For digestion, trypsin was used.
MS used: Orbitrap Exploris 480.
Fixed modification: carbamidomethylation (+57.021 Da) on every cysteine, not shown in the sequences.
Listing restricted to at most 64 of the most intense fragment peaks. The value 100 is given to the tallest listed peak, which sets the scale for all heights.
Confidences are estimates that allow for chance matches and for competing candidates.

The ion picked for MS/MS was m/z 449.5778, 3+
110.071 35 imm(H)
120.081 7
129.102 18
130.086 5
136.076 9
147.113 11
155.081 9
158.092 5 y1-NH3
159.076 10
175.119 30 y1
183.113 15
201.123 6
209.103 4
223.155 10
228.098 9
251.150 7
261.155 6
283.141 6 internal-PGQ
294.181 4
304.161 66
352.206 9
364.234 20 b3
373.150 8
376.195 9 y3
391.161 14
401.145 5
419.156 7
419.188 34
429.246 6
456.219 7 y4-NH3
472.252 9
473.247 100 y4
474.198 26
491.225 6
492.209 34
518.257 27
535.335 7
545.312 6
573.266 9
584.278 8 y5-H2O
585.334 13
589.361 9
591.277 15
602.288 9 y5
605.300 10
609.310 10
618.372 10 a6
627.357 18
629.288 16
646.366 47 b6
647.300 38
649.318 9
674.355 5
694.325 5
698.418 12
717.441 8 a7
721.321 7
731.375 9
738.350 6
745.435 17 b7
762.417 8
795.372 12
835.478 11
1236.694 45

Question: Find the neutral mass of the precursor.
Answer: A neutral mass of 1345.712 Da follows from (m/z − 1.00728) × 3.

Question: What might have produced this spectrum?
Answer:
#1 IIHPGQVEPSNR [firm]

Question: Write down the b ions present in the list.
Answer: b3, b6 and b7.

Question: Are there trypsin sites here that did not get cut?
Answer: There are none.